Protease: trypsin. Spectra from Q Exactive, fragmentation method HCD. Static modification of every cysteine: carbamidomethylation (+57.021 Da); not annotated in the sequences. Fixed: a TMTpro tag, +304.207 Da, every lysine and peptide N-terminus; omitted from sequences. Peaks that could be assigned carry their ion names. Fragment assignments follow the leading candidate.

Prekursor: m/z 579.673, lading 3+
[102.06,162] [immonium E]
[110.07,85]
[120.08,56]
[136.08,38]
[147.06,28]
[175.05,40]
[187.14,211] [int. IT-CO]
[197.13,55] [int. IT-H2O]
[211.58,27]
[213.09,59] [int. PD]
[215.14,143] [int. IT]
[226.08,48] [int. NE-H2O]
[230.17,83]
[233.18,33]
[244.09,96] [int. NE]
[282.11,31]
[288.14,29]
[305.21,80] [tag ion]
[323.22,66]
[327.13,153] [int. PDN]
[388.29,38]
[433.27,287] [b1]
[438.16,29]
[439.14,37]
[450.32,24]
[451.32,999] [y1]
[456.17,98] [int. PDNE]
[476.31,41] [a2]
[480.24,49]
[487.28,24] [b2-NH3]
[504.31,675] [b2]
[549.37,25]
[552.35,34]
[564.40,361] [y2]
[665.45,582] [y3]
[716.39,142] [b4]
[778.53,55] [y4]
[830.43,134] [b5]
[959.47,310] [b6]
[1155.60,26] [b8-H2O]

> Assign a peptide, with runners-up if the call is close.
QAPDNEITIK, high

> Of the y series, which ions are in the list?
y1, y2, y3 and y4.

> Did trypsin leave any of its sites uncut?
Missed sites: 0.